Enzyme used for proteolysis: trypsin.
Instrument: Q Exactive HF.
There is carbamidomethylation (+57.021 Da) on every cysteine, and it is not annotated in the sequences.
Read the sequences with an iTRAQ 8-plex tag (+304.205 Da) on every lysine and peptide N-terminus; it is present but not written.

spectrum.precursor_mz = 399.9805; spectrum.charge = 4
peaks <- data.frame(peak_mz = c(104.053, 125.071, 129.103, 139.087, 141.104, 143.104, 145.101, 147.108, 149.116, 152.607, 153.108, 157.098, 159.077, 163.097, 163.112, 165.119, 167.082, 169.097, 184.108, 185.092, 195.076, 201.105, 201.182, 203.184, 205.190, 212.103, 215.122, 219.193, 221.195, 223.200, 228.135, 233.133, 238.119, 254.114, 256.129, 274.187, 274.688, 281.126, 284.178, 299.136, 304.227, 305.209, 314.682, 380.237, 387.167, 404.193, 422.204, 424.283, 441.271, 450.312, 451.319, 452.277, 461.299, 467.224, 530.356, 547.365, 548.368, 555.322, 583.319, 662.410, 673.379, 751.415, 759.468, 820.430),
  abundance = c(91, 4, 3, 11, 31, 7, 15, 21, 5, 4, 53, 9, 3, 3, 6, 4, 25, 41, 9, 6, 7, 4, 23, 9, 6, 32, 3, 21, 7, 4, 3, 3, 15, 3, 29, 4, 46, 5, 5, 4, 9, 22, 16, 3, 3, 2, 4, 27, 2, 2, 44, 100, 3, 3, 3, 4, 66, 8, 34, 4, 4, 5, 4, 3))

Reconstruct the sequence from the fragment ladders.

The precursor appears at m/z 399.9805 with charge 4+; its neutral mass is 1595.893 Da.

From a start of water plus a proton (19.018), the y ions read from the C-terminal end:
y1 451.319: +432.301 = K(+304.21)
y2 548.368: +97.049 = P
y3 662.410: +114.042 = N
y4 759.468: +97.058 = P
From the final y ion to the whole peptide (MH+): 837.43 = residues not identified by this step

b-ion series, N-terminus onward, starting at 1.007 (a proton):
b1 452.277: +451.270 = F with the terminal +304.21
b2 583.319: +131.042 = M
b4 751.415: +168.096 = a mass that would fit A + P

b 751.415 plus y 759.468 differs from the neutral mass plus two protons by 87.02 = S

The steps fix FM[168.096 Da]SPNPK, where a mass stands for residues that they leave open.

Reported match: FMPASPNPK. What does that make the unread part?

PA accounts for the 168.096 gap (calc. 168.090).
Calculated mass 1595.896 Da; observed 1595.893 Da.

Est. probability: 99%
Peak annotations: 104.053: imm. M; 157.098: internal-SP-CO; 159.077: internal-AS; 167.082: internal-SP-H2O; 169.097: internal-PA; 184.108: internal-PN-CO; 185.092: internal-SP; 212.103: internal-PN; 238.119: internal-PAS-H2O; 256.129: internal-PAS; 274.688: y2++; 281.126: internal-SPN-H2O; 299.136: internal-SPN; 305.209: tag ion; 380.237: y4++; 387.167: internal-MPAS; 424.283: a1; 451.319: y1; 452.277: b1; 467.224: internal-PASPN; 530.356: y2-H2O; 548.368: y2; 555.322: a2; 583.319: b2; 662.410: y3; 751.415: b4; 759.468: y4; 820.430: b5-H2O